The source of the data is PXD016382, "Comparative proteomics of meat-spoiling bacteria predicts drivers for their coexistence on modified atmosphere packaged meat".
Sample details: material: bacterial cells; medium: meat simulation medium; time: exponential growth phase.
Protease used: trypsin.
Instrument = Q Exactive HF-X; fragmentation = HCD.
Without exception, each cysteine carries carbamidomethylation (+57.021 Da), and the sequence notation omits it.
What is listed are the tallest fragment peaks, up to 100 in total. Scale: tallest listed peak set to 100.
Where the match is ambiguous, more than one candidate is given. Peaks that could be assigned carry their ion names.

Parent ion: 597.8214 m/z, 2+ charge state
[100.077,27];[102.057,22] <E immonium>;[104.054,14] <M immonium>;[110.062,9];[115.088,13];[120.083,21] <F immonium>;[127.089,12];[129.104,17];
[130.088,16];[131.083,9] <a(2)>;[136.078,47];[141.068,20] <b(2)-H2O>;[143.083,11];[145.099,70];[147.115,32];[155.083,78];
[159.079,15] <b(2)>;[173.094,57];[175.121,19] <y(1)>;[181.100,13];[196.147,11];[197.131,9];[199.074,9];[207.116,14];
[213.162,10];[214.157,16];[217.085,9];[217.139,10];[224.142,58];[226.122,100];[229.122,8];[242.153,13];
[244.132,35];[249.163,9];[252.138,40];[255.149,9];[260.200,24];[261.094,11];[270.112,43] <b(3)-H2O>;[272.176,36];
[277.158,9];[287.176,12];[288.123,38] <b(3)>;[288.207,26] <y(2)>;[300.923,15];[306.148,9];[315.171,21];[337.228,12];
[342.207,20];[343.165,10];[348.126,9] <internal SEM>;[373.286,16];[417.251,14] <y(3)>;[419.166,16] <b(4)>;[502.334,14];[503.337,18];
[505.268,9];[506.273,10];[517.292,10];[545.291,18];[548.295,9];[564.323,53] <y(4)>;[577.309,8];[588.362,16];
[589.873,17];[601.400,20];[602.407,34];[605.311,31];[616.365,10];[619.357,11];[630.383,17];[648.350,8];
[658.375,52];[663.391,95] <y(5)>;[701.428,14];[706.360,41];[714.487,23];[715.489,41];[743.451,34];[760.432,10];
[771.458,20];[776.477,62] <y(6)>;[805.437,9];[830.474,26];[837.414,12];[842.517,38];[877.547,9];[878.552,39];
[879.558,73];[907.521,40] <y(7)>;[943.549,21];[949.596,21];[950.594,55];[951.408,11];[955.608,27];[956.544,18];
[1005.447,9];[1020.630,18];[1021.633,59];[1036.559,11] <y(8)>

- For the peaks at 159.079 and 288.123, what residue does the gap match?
  The spacing of 129.044 matches glutamate (E), whose residue mass is 129.043.

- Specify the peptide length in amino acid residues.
  10 residues long.

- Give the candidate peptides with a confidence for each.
  ASEMIVFEIR (high)
Further peaks fit a co-eluting peptide: ATAAYLVEIIK, charge 2, m/z 596.36; its peaks: y(1) 147.115, b(2) 173.094, b(3) 244.132, y(2) 260.200, b(4) 315.171, y(3) 373.286, y(4) 502.334, y(5) 601.400, y(6) 714.487, y(7) 877.547